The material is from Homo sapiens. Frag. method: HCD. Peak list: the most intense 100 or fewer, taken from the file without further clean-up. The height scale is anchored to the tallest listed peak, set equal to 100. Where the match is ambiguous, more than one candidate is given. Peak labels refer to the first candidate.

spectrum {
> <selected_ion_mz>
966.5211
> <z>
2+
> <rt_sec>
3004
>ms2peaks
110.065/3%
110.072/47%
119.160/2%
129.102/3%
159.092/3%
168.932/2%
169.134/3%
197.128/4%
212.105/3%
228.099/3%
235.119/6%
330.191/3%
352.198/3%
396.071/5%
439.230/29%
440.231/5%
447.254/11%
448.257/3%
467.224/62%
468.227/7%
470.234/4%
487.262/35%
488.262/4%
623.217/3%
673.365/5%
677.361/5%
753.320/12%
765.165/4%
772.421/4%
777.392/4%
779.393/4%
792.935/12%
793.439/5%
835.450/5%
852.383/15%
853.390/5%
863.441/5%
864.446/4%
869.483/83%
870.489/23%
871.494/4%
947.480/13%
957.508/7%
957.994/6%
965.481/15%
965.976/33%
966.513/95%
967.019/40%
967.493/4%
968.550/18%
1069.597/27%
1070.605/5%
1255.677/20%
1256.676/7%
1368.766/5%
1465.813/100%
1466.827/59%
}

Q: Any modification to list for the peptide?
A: Yes. Modification entry: deamidation on N1.

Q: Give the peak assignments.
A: 110.072 -> H immonium | 159.092 -> W immonium | 169.134 -> internal-VP-CO | 197.128 -> internal-VP | 212.105 -> internal-PGG | 235.119 -> internal-HP | 352.198 -> internal-TLH | 439.230 -> a4 | 440.231 -> a4 M+1 | 467.224 -> b4 | 468.227 -> b4 M+1 | 470.234 -> y5-NH3 | 487.262 -> y5 | 488.262 -> y5 M+1 | 673.365 -> y7 | 677.361 -> b6 | 792.935 -> y15-H2O 2+ | 793.439 -> y15-H2O 2+ M+1 | 835.450 -> a7 | 863.441 -> b7 | 864.446 -> b7 M+1 | 869.483 -> y9 | 870.489 -> y9 M+1 | 871.494 -> y9 M+2 | 957.508 -> precursor-H2O 2+ | 966.513 -> precursor 2+ | 967.019 -> precursor 2+ M+1 | 968.550 -> y10 | 1069.597 -> y11 | 1070.605 -> y11 M+1 | 1255.677 -> y12 | 1256.676 -> y12 M+1 | 1368.766 -> y13 | 1465.813 -> y14 | 1466.827 -> y14 M+1

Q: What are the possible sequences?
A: N(deam)TLHPLWTVPVSVPGGTR [confident]

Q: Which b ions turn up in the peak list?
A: b4, b6 and b7.